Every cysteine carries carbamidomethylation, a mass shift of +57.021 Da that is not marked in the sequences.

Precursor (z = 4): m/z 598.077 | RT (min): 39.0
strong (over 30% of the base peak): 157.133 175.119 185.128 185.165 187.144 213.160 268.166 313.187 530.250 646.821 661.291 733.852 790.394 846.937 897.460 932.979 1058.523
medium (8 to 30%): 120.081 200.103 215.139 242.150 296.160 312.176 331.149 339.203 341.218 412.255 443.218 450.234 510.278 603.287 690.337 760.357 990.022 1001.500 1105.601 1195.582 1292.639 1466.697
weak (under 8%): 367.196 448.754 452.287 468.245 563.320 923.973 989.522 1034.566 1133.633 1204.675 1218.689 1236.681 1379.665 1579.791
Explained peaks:
y1 175.12
y2 312.18
y3 443.22
y4 530.25
y5 661.29
y5++ 331.15
y6 760.36
y9 1001.50
y10 1058.52
y11 1195.58
y12 1292.64
y12++ 646.82
y13 1379.67
y13++ 690.34
y14 1466.70
y14++ 733.85
y15 1579.79
y15++ 790.39
y16++ 846.94
y17++ 897.46
y18++ 932.98
y19++ 989.52
b2 213.16
b3 341.22
b4 412.26
y18-H2O++ 923.97
a2 185.17
int. AL-CO 157.13
int. AL 185.13
int. TL-CO 187.14
int. QA 200.10
int. TL 215.14
int. LQ 242.15
int. LQA 313.19
y19++ iso1 990.02
Leading candidate: VLQALATLLSSPHGGALVMSMHR
Confidence: 99%
Mods: none
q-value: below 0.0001
Protein: Integrator complex subunit 1 (INTS1, Q8N201)
Taxon: Homo sapiens
Residues the ladder does not order: V1-L2, G15-L17

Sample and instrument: The sample analysed here came from Homo sapiens. TurboID streptavidin pull-down gel bands; reduction, alkylation, in-gel trypsin digestion. Enzymatic digestion was performed using trypsin. Frag. method: HCD.